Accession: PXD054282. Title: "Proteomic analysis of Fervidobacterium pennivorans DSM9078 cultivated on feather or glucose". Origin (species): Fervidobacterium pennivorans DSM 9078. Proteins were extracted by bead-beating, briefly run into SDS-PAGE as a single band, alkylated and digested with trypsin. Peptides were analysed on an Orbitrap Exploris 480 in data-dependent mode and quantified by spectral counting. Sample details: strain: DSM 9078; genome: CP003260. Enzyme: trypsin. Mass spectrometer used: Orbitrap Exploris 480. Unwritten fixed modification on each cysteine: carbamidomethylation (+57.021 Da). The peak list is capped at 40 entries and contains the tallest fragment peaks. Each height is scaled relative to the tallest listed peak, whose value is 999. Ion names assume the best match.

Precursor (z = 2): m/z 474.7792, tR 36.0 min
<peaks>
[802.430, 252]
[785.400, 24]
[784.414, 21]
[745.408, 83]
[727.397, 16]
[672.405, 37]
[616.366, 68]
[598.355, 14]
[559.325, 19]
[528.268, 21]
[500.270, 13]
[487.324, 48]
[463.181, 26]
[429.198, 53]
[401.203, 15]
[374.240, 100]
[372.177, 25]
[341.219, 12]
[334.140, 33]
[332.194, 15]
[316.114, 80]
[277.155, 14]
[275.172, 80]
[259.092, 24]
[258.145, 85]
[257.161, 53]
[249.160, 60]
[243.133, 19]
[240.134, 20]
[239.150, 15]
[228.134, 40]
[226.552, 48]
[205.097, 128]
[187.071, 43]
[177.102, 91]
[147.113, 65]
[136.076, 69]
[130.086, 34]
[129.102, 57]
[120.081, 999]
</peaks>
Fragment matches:
* 147.113 = y1 +K
* 332.194 = y4 +AGG
* 559.325 = y6 +VQ
* 672.405 = y7 +I
* 277.155 = b2 +YI
* 129.102 = y1-H2O
* 130.086 = y1-NH3
* 249.160 = a2
* 136.076 = Y immonium
Potential peptides: {"YIIVQAGGK": "85%"}
Formula: C44H73N11O12 | Backbone bonds with an ion: 4 of 8 | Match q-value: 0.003
Looks chimeric with: FGEEIVQK/2 at m/z 475.25, with b2 205.097, y2 275.172, b3 334.140, y3 374.240, b4 463.181, y4 487.324, y5 616.366, y6 745.408, y7 802.430